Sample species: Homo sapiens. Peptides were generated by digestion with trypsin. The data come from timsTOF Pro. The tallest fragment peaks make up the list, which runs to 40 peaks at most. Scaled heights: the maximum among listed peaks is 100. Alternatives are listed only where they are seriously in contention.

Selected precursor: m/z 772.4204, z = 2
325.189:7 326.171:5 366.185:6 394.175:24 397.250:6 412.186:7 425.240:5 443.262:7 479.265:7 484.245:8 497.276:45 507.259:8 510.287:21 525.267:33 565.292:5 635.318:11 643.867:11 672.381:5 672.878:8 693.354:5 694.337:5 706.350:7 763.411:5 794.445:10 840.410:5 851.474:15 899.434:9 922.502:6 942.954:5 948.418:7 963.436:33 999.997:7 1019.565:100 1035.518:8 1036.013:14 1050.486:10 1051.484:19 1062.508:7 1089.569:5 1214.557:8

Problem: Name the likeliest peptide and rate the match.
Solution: EAGPGLPAGPSLPQPR (0.99)

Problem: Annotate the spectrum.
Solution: 1019.565 y10 | 497.276 y4 | 525.267 b6 | 394.175 b5-H2O | 510.287 y10++ | 851.474 y8 | 643.867 y13++ | 794.445 y7 | 507.259 b6-H2O | 672.878 y14++ M+1 | 325.189 internal GPGL | 412.186 b5 | 922.502 y9 | 672.381 y14++ | 763.411 prec-H2O++ | 693.354 b8

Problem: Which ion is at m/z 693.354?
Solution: The signal at m/z 693.354 corresponds to b8, namely the first 8 residues (EAGPGLPA), charge 1+.

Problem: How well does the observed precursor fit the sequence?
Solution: The m/z calculates to 772.4150, so the error is +7.0 ppm.